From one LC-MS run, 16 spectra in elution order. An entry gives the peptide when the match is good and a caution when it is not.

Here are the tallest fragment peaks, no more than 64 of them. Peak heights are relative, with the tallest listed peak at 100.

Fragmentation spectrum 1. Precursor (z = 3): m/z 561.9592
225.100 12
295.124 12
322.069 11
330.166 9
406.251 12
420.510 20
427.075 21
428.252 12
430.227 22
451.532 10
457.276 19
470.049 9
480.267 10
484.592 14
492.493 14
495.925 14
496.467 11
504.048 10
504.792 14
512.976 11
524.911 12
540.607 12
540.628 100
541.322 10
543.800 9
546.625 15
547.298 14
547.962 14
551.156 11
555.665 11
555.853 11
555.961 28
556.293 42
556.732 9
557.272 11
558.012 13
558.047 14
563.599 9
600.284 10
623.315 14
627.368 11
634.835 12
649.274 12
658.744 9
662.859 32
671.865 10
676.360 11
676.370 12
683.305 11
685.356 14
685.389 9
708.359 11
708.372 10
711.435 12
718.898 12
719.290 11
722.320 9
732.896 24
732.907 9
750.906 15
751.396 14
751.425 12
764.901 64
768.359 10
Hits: {"AKGRVADRSPTEM(ox)LH": "possible, 60%"}
Fragment matches: 540.63 = precursor-CH4SO+++; 555.96 = precursor-H2O+++; 556.29 = precursor-NH3+++; 634.84 = b12++; 708.36 = b13++; 764.90 = b14++

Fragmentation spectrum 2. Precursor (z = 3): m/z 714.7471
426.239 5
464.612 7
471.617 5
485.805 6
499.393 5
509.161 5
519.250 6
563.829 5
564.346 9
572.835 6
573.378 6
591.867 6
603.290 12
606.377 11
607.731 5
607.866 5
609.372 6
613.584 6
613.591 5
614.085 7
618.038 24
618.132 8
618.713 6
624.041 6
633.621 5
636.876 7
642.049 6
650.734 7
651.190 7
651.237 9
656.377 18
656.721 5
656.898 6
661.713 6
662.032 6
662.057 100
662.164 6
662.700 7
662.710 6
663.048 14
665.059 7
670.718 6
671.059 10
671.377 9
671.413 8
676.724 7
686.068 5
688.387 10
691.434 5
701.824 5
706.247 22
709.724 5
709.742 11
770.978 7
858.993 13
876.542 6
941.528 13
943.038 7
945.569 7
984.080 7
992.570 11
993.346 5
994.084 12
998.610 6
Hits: {"SAPAVQTKSKKTLAKPNMKN": "probable, 90%"}
Precursor error: +9.5 ppm; Protein match: Trifunctional enzyme subunit beta, mitochondrial (Hadhb, Q99JY0); Position in protein: 35-54; Organism: Mus musculus
Fragment matches: 426.24 = b5+; 563.83 = b11++; 572.84 = y10++; 603.29 = y5+; 636.88 = y11++; 671.38 = y12-H2O++; 858.99 = y15++; 941.53 = b18++; 992.57 = y18++

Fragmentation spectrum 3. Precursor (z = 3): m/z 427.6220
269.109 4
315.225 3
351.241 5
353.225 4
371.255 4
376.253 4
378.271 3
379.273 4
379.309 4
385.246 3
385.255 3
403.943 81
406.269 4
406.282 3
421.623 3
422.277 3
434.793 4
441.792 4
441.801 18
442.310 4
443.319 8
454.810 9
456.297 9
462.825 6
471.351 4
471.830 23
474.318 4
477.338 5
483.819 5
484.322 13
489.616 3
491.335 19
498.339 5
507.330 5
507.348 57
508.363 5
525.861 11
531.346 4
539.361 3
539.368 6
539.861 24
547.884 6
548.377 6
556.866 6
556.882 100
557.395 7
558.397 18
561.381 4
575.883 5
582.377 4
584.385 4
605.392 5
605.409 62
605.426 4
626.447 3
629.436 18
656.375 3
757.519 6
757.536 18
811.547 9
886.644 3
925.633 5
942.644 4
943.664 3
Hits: {"APVAGKKAKKGIL": "confident, 99%"}
Precursor error: +7.9 ppm
Fragment matches: 315.23 = y6++; 353.23 = b8-H2O++; 379.27 = y7++; 403.94 = y12+++; 421.62 = precursor-H2O+++; 443.32 = y8++; 471.83 = y9++; 507.35 = y10++; 548.38 = y11-NH3++; 556.88 = y11++; 558.40 = y5+; 605.41 = y12++; 629.44 = y6+; 757.54 = y7+; 925.63 = y9-NH3+; 942.64 = y9+

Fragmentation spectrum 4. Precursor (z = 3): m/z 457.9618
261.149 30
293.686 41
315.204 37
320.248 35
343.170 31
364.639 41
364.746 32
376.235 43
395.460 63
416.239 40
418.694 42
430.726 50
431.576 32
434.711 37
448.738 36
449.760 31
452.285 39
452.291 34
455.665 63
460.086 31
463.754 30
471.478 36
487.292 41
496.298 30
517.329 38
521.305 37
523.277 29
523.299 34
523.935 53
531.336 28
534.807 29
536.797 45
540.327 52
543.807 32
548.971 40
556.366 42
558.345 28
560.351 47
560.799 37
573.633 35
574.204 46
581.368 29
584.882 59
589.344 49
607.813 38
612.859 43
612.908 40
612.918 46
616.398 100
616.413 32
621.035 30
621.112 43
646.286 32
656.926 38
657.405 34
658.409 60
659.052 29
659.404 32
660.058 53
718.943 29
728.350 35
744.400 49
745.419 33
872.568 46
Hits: {"RTTKAVVVKKIE": "confident, 99%"}
Precursor error: +1.9 ppm; Protein match: Keratin, type II cytoskeletal 8 (Krt8, P11679); Position in protein: 463-474; Organism: Mus musculus
Fragment matches: 261.15 = y2+; 452.29 = precursor-NH3+++; 487.29 = b4+; 517.33 = y4+; 540.33 = b5-H2O+; 556.37 = b10++; 558.35 = b5+; 612.91 = b11++; 616.40 = y5+; 657.41 = b6+

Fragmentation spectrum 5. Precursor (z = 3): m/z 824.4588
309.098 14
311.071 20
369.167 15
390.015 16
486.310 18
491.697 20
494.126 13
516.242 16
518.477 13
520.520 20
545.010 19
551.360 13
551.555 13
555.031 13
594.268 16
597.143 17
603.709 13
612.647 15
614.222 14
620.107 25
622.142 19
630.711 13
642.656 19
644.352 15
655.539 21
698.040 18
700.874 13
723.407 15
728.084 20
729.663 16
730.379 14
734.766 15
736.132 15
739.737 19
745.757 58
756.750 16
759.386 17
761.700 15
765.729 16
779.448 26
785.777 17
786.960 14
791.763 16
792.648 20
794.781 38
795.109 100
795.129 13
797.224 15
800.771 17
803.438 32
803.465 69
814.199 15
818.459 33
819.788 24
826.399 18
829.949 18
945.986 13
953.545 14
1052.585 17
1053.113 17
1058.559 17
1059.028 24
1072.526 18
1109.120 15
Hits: {"VKQM(ox)IKAQKDKEKAVYAKMFA": "possible, 40%", "VKQMIKAQKDKEKAVYAKM(ox)FA": "unlikely, 20%"}
Positional isomers that this scan does not fully resolve.
Fragment matches, taking the likeliest candidate: 700.87 = y12++; 818.46 = precursor-H2O+++; 1052.59 = b18++; 1058.56 = y18++; 1109.12 = b19-H2O++

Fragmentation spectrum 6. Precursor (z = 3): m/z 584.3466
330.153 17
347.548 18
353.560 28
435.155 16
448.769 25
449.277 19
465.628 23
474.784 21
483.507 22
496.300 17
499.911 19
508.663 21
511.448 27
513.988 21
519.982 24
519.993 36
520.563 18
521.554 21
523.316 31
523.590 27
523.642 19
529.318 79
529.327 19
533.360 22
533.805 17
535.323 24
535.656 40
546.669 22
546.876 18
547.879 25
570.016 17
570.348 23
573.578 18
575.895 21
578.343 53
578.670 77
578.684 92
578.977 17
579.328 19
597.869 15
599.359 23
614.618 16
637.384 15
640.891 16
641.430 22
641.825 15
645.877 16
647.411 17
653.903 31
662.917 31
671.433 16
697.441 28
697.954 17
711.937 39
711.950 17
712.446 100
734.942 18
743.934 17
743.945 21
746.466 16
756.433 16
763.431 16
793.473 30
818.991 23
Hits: {"NDKKKGPKVTVKVYF": "probable, 90%"}
Precursor error: +2.2 ppm; Protein match: Peptidyl-prolyl cis-trans isomerase B (Ppib, P24369); Position in protein: 34-48; Organism: Mus musculus
Fragment matches: 448.77 = b8++; 578.34 = precursor-H2O+++; 578.67 = precursor-NH3+++; 653.90 = b12-NH3++; 697.44 = y12++; 711.94 = b13++; 756.43 = y6+; 793.47 = b14++; 818.99 = y14++

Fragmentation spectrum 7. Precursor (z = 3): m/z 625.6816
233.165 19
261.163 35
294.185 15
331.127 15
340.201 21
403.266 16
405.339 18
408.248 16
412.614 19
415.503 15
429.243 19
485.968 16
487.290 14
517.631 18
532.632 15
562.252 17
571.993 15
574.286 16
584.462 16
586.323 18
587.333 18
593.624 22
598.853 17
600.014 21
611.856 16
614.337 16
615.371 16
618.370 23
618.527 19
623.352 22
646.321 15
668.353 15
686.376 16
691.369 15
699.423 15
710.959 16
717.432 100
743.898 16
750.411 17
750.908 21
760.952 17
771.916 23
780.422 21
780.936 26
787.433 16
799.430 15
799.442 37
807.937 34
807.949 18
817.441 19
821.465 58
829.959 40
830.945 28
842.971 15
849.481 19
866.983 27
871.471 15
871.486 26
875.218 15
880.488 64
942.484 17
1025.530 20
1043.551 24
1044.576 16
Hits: {"FLQTKVPETTQKASVTP": "confident, 99%"}
Precursor error: +4.3 ppm; Protein match: GTP:AMP phosphotransferase AK3, mitochondrial (Ak3, Q9WTP7); Position in protein: 211-227; Organism: Mus musculus
Fragment matches: 233.17 = a2+; 261.16 = b2+; 618.37 = b5+; 699.42 = b6-H2O+; 717.43 = b6+; 743.90 = y14++; 771.92 = b14-NH3++; 780.42 = b14++; 799.43 = y15-NH3++; 807.94 = y15++; 829.96 = b15++; 871.47 = b16-H2O++; 880.49 = b16++; 1043.55 = y10-H2O+; 1044.58 = b9+

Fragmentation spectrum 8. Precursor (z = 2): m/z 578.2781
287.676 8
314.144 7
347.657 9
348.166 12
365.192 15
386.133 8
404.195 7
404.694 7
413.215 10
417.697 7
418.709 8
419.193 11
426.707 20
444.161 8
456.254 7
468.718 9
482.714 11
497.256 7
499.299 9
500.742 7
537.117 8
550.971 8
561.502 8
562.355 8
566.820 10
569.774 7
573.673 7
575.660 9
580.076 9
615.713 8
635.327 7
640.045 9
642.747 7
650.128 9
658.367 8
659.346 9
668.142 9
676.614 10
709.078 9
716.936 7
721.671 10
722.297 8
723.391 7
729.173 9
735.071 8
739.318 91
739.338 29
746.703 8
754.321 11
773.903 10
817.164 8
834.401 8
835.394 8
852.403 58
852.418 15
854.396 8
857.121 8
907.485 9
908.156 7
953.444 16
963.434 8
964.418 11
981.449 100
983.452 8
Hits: {"QVHMDQLEVG": "probable, 90%"}
Precursor error: +2.3 ppm
Fragment matches: 348.17 = b3-NH3+; 365.19 = b3+; 417.70 = b7-H2O++; 426.71 = b7++; 482.71 = b8-NH3++; 569.77 = precursor-NH3++; 722.30 = b6-NH3+; 739.32 = b6+; 834.40 = b7-H2O+; 852.40 = b7+; 963.43 = b8-H2O+; 964.42 = b8-NH3+; 981.45 = b8+

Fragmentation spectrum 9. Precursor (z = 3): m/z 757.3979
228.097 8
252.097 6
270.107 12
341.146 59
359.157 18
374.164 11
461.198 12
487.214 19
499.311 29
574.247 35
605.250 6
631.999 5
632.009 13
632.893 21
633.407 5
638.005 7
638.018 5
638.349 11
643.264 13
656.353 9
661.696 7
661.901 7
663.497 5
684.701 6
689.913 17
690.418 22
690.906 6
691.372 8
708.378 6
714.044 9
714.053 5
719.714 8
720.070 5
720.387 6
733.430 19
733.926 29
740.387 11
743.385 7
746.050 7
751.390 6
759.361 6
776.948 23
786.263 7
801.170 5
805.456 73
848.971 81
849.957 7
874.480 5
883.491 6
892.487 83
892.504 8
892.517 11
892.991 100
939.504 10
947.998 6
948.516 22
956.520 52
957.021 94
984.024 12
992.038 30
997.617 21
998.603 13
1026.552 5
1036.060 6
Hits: {"(ac)-ASSAQSSGSSGGPAVPTVQRGIVK": "probable, 90%"}
Precursor error: +2.5 ppm; Protein match: Staphylococcal nuclease domain-containing protein 1 (Snd1, Q78PY7); Position in protein: 2-25; Organism: Mus musculus
Fragment matches: 270.11 = b3-H2O+; 341.15 = b4-H2O+; 359.16 = b4+; 487.21 = b5+; 499.31 = y9++; 574.25 = b6+; 632.89 = y12++; 643.26 = b7-H2O+; 661.70 = y21+++; 689.91 = y14++; 690.42 = y14++ M+1; 719.71 = y23+++; 733.43 = y15++; 733.93 = y15++ M+1; 751.39 = precursor-H2O+++; 776.95 = y16++; 805.46 = y17++; 848.97 = y18++; 883.49 = y19-H2O++; 892.49 = y19++; 892.99 = y19++ M+1; 948.00 = y20-NH3++; 956.52 = y20++; 957.02 = y20++ M+1; 992.04 = y21++; 997.62 = y9+; 1026.55 = y22-H2O++

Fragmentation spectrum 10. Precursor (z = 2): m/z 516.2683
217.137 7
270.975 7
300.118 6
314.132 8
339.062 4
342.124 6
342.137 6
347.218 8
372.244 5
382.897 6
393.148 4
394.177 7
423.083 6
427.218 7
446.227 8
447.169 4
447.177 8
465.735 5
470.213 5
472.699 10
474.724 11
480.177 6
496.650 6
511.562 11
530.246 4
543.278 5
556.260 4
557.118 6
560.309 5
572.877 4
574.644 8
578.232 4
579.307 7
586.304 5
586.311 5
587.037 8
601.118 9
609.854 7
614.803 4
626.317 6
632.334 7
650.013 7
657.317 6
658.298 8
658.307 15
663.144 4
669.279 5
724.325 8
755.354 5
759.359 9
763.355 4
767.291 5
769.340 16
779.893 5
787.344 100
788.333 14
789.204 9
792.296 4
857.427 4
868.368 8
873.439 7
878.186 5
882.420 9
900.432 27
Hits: {"KDTTPDELL": "confident, 99%"}
Precursor error: +3.7 ppm; Protein match: 3-ketoacyl-CoA thiolase B, peroxisomal (Acaa1b, Q8VCH0); Position in protein: 57-65; Organism: Mus musculus
Fragment matches: 394.18 = b7++; 446.23 = b4+; 543.28 = b5+; 586.31 = y5+; 658.31 = b6+; 759.36 = a7+; 769.34 = b7-H2O+; 787.34 = b7+; 882.42 = b8-H2O+; 900.43 = b8+

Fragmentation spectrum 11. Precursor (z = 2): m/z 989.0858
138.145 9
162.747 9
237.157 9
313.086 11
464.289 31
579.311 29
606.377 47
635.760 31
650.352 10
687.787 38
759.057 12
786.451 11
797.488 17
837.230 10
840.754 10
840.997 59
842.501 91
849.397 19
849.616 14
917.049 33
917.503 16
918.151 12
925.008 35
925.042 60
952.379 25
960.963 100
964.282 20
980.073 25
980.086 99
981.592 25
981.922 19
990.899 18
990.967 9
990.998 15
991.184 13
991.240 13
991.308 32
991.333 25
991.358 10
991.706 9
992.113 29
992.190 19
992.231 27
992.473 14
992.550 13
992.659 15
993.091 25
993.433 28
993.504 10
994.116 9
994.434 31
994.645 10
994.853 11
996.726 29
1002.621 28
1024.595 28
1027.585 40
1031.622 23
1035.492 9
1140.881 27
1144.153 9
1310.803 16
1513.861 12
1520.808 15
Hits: {"(ac)-AVQISKKRKFVADGIFK": "probable, 90%"}
Precursor error: -0.0 ppm; Protein match: Small ribosomal subunit protein uS3 (Rps3, P62908); Position in protein: 2-18; Organism: Mus musculus
Fragment matches: 464.29 = y4+; 579.31 = y5+; 606.38 = b10-NH3++; 650.35 = y6+; 797.49 = b7+; 842.50 = b15++; 980.09 = precursor-H2O++; 1024.60 = y9+; 1310.80 = b11-NH3+; 1513.86 = b13+

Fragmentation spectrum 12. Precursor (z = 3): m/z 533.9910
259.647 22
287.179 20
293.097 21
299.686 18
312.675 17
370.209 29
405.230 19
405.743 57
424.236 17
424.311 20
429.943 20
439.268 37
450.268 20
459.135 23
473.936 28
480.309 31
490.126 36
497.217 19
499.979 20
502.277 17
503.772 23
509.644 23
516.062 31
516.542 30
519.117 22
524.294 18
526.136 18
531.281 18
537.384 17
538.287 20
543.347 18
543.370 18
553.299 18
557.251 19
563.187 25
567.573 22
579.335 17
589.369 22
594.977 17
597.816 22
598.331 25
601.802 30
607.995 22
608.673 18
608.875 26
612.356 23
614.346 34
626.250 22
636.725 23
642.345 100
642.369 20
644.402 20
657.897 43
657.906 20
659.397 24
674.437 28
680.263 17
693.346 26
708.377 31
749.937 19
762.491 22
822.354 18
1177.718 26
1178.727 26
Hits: {"RGYKHPVLLLHPLG": "probable, 90%"}
Precursor error: +6.4 ppm
Fragment matches: 312.68 = b5-H2O++; 370.21 = b6++; 405.23 = y4-H2O+; 589.37 = b10++; 642.35 = b5+; 657.90 = b11++; 762.49 = y7+; 1177.72 = b10+; 1178.73 = b10+ M+1

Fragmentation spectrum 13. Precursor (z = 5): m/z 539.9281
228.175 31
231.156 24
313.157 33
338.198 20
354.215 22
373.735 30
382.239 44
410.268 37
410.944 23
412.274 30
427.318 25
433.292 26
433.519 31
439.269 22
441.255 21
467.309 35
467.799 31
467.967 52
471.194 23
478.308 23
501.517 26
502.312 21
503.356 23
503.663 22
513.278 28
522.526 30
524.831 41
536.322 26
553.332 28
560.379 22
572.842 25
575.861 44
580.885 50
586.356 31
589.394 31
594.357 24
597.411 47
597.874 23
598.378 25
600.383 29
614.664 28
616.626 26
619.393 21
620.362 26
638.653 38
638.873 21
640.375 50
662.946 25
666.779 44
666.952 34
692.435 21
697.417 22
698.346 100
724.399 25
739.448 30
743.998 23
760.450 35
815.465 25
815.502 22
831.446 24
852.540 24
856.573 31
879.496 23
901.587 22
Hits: {"SGYYKVLGKGKLPKQPVIVKAKFF": "probable, 90%"}
Precursor error: +1.9 ppm; Protein match: Large ribosomal subunit protein uL15 (Rpl27a, P14115); Position in protein: 106-129; Organism: Mus musculus
Fragment matches: 313.16 = y2+; 354.22 = PKQ internal; 441.26 = y3+; 467.80 = y8-NH3++; 467.97 = y12+++; 471.19 = b4+; 522.53 = y23^5; 524.83 = y9++; 536.32 = precursor-H2O^5; 638.87 = b12-H2O++; 640.38 = y5+; 698.35 = b6+; 739.45 = y6+; 760.45 = b14++; 815.47 = b15-H2O++; 852.54 = y7+

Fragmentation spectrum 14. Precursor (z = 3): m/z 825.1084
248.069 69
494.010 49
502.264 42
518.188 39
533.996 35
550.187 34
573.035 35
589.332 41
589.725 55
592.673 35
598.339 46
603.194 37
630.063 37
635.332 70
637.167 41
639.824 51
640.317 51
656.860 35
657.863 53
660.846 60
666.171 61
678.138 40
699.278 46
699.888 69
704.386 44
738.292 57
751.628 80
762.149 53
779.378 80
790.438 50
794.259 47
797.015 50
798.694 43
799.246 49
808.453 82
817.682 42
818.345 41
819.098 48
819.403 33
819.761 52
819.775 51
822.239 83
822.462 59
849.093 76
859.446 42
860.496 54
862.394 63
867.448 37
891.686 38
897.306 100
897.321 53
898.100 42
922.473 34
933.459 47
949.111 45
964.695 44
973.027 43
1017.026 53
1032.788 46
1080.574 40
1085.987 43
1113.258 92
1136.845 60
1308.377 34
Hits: {"NLSNTSHAPKLDPGSPELQQVLK": "possible, 60%"}
Fragment matches: 589.33 = y11-H2O++; 598.34 = y11++; 639.82 = b12++; 819.10 = precursor-H2O+++; 860.50 = y16++

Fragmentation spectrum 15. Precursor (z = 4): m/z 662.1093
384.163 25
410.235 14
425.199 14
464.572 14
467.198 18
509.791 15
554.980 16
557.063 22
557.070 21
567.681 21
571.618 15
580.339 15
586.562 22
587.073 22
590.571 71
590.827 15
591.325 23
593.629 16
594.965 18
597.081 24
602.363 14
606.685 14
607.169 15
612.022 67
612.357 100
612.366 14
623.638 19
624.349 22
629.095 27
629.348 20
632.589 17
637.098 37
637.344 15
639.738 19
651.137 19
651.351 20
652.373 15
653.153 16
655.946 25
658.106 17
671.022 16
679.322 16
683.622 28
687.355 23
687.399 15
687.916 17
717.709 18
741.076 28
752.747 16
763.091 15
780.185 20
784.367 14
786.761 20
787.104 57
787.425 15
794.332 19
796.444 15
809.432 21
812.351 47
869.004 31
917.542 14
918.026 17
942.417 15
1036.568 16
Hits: {"TWHYSHPPLLERLQALKNAKQD": "possible, 60%"}
Fragment matches: 425.20 = b3+; 612.02 = y16+++; 612.36 = y16+++ M+1; 741.08 = y19+++; 752.75 = b19+++; 786.76 = y20+++; 794.33 = b6-H2O+; 812.35 = b6+; 869.00 = y15++; 917.54 = y16++

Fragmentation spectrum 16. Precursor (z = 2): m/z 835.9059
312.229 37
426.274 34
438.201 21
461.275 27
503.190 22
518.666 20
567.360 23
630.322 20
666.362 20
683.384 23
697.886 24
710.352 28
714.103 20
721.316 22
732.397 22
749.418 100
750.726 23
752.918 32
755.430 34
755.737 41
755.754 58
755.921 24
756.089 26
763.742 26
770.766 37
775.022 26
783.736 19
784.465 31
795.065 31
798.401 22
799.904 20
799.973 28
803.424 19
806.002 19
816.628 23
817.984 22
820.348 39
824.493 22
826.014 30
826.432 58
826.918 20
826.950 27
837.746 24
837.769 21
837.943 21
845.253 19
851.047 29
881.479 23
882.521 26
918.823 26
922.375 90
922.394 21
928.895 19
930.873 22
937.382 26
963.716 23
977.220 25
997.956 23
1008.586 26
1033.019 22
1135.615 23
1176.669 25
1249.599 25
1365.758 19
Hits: {"IVVNPPEPGEESFEQ": "possible, 60%"}
Fragment matches: 312.23 = b3+; 426.27 = b4+; 732.40 = b7-NH3+; 749.42 = b7+; 922.38 = y8+

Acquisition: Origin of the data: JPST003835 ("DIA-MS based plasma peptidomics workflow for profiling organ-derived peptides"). The sample was prepared from Mus musculus. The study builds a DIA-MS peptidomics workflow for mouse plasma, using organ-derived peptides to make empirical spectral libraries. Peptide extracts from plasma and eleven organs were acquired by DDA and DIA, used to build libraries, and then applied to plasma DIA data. Sample details: material: liver; extract: endogenous peptide extract. Which protease was used? None; the peptides were measured undigested. Instrument: timsTOF HT.